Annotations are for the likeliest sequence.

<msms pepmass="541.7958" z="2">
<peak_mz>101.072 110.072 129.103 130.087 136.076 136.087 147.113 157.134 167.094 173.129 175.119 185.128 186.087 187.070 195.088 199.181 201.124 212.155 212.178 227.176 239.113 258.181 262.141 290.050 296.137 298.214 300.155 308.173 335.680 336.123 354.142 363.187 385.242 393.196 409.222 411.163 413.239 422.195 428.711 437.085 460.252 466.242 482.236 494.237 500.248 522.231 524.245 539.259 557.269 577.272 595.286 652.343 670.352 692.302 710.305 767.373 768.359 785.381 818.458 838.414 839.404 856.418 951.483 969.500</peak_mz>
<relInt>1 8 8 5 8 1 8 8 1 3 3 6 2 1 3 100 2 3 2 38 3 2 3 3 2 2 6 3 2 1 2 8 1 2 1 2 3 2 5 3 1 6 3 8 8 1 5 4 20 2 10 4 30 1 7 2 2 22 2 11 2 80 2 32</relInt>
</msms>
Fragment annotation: a2 199.181 | y8 856.418 | b2 227.176 | y9 969.500 | y6 670.352 | y7 785.381 | y5 557.269 | y8-H2O 838.414 | y1-H2O 129.103 | immonium H 110.072 | y4 500.248 | y1 147.113 | y3 363.187 | internal LA-CO 157.134 | internal LAD 300.155 | internal LA 185.128 | y8++ 428.711 | y1-NH3 130.087 | y5-H2O 539.259 | y6-H2O 652.343 | y2 262.141 | y4-H2O 482.236 | internal HT 239.113 | internal GH 195.088 | b4 413.239 | internal LGH 308.173 | internal GHTD 411.163 | y7-H2O 767.373 | y7++ 393.196 | b3 298.214 | y9-H2O 951.483 | y7-NH3 768.359 | internal HTD 354.142 | y6++ 335.680 | internal GHT 296.137 | internal LGHT 409.222 | internal GH-CO 167.094 | internal AD 187.070
Putative peptide: ILADLGHTDK, probability 0.99
Mods: none
Calculated mass: 1081.5768 Da
Cleavages seen: 9 of 9
Protein match: D-ribose pyranase (rbsD, P36946)
Location: 14-23
Order not fixed by the main ion series: none

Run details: The sample material stems from Bacillus subtilis subsp. subtilis str. 168. Recorded for this sample: strain: 168. The digesting enzyme was trypsin. The spectra were recorded on Q Exactive.